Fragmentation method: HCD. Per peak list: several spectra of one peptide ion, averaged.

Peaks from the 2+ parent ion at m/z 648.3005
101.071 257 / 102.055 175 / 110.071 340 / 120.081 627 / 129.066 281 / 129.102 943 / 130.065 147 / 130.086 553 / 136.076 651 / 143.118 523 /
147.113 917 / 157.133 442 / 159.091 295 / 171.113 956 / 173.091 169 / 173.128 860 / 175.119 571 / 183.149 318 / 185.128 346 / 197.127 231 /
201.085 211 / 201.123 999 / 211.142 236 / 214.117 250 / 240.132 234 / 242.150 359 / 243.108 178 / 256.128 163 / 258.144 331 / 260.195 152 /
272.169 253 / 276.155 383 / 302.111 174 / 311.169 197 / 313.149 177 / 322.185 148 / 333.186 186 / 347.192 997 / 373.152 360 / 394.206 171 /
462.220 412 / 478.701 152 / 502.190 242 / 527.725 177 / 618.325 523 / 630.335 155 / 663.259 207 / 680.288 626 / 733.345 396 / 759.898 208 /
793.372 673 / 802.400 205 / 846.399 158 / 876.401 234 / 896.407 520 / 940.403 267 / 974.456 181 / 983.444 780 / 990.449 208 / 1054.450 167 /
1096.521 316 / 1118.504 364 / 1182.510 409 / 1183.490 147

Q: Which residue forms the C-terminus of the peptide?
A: K (lysine).

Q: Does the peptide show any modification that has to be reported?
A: Yes, it carries oxidation on M5 and dioxidation on I6.

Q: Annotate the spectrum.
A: y1 (147.113); y2 (276.155); y3 (347.192); y4 (462.220); y6 (793.372); y7 (940.403); y8 (1054.450); y8^2+ (527.725); y10 (1182.510); b2 (171.113); b3 (242.150); y1-H2O (129.102); y1-NH3 (130.086); y2-H2O (258.144); y7-CH4SO (876.401); y8-CH4SO (990.449); y10-CH4SO (1118.504); a2 (143.118); internal GAN (243.108); internal WDA (373.152); internal WDAE (502.190); E immonium (102.055); W immonium (159.091)

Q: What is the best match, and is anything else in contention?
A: IGANM[Oxidation]I[Dioxidation]WDAEK, probability 0.98

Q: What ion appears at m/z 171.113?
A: That's b2 at m/z 171.113, in other words the first 2 residues (IG), charge 1+.

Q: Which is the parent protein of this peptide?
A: Cysteine synthase A (cysK, P0ABK5), residues 45 to 55.

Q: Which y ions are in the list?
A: y1, y2, y3, y4, y6, y7, y8 and y10.